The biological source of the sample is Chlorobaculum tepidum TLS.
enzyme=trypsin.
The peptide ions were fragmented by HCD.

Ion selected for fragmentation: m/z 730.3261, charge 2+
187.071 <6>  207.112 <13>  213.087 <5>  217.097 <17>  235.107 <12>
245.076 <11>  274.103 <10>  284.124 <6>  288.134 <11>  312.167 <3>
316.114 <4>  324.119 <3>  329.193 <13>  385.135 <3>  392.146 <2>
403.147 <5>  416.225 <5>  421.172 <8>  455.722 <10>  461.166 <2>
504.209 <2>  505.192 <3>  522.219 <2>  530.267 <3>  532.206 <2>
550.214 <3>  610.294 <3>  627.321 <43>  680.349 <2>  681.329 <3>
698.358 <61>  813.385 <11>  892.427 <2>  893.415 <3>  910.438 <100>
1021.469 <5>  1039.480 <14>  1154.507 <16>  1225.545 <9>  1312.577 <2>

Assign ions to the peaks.
329.19 → y3+
416.23 → y4+
530.27 → y5+
627.32 → y6+
698.36 → y7+
813.39 → y8+
910.44 → y9+
455.72 → y9++
1039.48 → y10+
1154.51 → y11+
1225.55 → y12+
1312.58 → y13+
235.11 → b2+
421.17 → b4+
550.21 → b5+
312.17 → y3-NH3+
610.29 → y6-NH3+
680.35 → y7-H2O+
681.33 → y7-NH3+
892.43 → y9-H2O+
893.42 → y9-NH3+
1021.47 → y10-H2O+
217.10 → b2-H2O+
288.13 → b3-H2O+
532.21 → b5-H2O+
207.11 → a2+
522.22 → a5+
187.07 → internal AD
213.09 → internal PD
245.08 → internal DE
274.10 → internal SAD
284.12 → internal PDA
316.11 → internal ADE
403.15 → internal SADE

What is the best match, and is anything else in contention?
{"FSADEPDAPNSPGR": 0.99}

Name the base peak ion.
The ion observed at m/z 910.438 is y9+. It represents the last 9 residues (PDAPNSPGR), charge 1+.

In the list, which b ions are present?
b2, b4 and b5.

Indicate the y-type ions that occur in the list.
y3, y4, y5, y6, y7, y8, y9, y10, y11, y12 and y13.